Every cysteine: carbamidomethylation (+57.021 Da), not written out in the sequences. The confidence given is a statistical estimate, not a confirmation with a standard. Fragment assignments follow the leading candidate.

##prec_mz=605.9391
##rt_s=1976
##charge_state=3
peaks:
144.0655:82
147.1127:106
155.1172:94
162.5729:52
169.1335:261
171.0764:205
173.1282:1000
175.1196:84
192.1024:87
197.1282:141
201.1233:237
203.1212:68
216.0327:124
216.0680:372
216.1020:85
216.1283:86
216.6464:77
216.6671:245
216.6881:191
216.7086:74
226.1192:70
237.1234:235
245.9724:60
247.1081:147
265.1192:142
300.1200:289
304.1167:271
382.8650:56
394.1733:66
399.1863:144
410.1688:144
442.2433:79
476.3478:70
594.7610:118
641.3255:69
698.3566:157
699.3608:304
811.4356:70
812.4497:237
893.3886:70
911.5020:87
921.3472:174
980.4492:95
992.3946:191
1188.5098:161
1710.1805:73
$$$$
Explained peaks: y_1 (147.1127) | y_3 (394.1733) | y_7 (921.3472) | y_8 (992.3946) | y_10 (1188.5098) | y_10^2 (594.7610) | b_2 (201.1233) | a_2 (173.1282)
Putative IDs:
1. SLYTYPVATECHCSK (high)
Molecular formula: C78H118N20O26S2; Monoisotopic mass: 1814.7968 Da; Bonds covered: 6 of 14; Protein's organism: Bos taurus; Precursor neutral mass: 1814.795 Da

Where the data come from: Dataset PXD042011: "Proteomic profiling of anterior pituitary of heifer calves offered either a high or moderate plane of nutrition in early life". The sample was taken from Bos taurus. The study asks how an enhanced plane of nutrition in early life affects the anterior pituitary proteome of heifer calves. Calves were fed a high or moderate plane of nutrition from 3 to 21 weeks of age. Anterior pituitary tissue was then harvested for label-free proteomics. Recorded for this sample: material: anterior pituitary; time: 21 weeks of age. The sample was digested using trypsin. The peptide ions were fragmented by HCD; the mass spectrometer was Q Exactive HF.